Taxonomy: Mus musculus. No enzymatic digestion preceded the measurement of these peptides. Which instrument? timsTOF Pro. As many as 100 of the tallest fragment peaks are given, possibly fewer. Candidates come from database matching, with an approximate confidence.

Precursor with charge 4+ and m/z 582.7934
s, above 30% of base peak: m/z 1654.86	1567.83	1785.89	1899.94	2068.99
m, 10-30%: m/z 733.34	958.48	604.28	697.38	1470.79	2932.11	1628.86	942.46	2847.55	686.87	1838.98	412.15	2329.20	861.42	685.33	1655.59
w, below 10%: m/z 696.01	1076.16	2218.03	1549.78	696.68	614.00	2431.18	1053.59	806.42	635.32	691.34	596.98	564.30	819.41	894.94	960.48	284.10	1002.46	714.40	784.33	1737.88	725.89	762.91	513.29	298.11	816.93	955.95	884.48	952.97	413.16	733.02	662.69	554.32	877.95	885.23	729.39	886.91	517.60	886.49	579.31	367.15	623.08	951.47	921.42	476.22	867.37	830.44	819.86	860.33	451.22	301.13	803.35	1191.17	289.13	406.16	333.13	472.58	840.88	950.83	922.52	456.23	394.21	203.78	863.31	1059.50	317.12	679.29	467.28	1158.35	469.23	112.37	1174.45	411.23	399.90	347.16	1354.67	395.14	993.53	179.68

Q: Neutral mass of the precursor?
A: 2327.144 Da = 4 × (m/z − 1.00728).

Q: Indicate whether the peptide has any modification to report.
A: No.

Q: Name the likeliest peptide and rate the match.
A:
#1 IEWNMSPVGRVTPKEWRDQ: 99%

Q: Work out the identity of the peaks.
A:
301.13,internal WN
604.28,y_4
635.32,b_11(2+)
696.01,y_17(3+)
697.38,internal PKEWR
819.41,y_14-17(2+)
861.42,y_6
958.48,y_7
1354.67,y_11-17
1470.79,y_12
1567.83,y_13
1654.86,y_14
1785.89,y_15
1899.94,y_16
2068.99,y_17-17

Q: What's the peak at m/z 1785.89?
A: The m/z 1785.89 peak is y_15, meaning the last 15 residues (MSPVGRVTPKEWRDQ), charge 1+.

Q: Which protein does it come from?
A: Cytochrome c oxidase subunit 7B, mitochondrial (Cox7b, P56393), residues 62 to 80.